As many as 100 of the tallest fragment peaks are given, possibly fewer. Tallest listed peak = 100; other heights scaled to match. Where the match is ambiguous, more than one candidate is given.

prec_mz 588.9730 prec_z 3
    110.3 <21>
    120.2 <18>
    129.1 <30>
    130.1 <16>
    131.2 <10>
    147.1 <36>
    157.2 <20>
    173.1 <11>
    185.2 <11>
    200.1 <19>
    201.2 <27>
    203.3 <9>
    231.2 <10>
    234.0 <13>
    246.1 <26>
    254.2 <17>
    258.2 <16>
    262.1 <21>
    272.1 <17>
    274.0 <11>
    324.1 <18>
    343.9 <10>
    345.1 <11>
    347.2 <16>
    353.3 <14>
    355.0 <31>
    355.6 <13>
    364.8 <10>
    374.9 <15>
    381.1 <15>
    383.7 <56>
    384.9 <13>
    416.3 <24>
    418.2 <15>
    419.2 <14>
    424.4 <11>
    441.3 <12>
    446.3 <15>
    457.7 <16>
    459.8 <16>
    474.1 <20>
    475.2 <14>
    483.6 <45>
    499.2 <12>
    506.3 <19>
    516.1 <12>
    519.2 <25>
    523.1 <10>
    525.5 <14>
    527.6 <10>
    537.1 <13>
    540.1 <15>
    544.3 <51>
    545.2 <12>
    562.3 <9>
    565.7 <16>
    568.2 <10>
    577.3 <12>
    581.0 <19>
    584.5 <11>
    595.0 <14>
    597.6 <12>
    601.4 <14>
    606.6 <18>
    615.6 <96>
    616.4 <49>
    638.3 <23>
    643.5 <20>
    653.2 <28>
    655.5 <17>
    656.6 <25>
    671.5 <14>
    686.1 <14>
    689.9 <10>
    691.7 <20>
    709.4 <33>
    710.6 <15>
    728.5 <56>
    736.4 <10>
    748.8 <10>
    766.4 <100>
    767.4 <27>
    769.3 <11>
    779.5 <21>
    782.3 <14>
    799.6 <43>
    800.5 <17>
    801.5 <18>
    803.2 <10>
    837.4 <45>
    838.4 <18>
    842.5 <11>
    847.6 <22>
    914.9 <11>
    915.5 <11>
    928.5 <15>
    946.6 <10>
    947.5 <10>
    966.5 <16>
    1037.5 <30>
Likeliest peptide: HWAEGGAGAEALAQAVVK, 99%
Formula: C78H121N23O24
Monoisotopic mass: 1763.8955 Da
Precursor mass error: +1.0 ppm
From protein: Formate--tetrahydrofolate ligase (fhs, A9VZT0)
Taxon: Methylorubrum extorquens
Assignments: 147.1 y1, 416.3 y4, 544.3 y5, 615.6 y6, 728.5 y7, 799.6 y8, 928.5 y9, 686.1 y15 2+, 324.1 b2, 638.3 b6, 709.4 b7, 766.4 b8, 383.7 b8 2+, 837.4 b9, 966.5 b10, 483.6 b10 2+, 1037.5 b11, 129.1 y1-H2O, 506.3 b4-H2O, 545.2 y5 M+1, 616.4 y6 M+1, 710.6 b7 M+1, 767.4 b8 M+1, 800.5 y8 M+1, 838.4 b9 M+1

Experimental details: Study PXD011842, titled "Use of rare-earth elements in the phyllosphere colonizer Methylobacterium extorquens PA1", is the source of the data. The origin of the sample is Methylorubrum extorquens PA1. The sample: strain: PA1; material: bacterial cells. Digestion: trypsin. Instrument = Orbitrap Fusion; fragmentation = HCD. Fragment masses are of low resolution, good to about 0.5 m/z.